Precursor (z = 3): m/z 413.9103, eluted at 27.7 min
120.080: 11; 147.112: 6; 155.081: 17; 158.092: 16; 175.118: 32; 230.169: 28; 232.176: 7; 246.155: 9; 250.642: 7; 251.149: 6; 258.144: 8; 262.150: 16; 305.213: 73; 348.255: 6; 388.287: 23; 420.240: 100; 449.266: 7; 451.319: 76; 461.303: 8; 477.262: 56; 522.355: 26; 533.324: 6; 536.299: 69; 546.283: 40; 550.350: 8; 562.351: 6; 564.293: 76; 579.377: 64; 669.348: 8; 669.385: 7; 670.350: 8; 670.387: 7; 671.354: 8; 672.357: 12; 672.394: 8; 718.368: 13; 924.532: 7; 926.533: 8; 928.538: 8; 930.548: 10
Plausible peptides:
- [+304.2071]-DGSPGAK[+304.2071]: 0.99
Molecular formula: C41[13C]14H92N10[15N]4O17
Share of listed intensity explained: 69%
Cleavages seen: 6 of 6
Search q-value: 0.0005
Organism: Homo sapiens
Order not shown by the fragments: none
Assigned peaks: {"420.24": "b1", "451.32": "y1", "564.29": "b3", "305.21": "tag ion", "536.30": "a3", "579.38": "y3", "477.26": "b2", "546.28": "b3-H2O", "522.36": "y2", "155.08": "internal PG", "718.37": "b5", "449.27": "a2", "562.35": "y3-NH3"}

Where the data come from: The sample was taken from Homo sapiens. The study asks whether the natural product sanglifehrin A, which targets the collagen chaperone cyclophilin B, reduces collagen secretion by activated myofibroblasts. The secreted proteins of TGF-beta1-stimulated IMR-90 lung fibroblasts, with and without sanglifehrin A, were profiled by TMT-labelled quantitative proteomics. Each run holds a fraction of one multiplexed pool. Sample details: strain: IMR-90; material: lung fibroblast culture supernatant (secretome); method: TMT multiplexed, Orbitrap Fusion Lumos; extract: tryptic peptides. The proteins were cleaved with trypsin.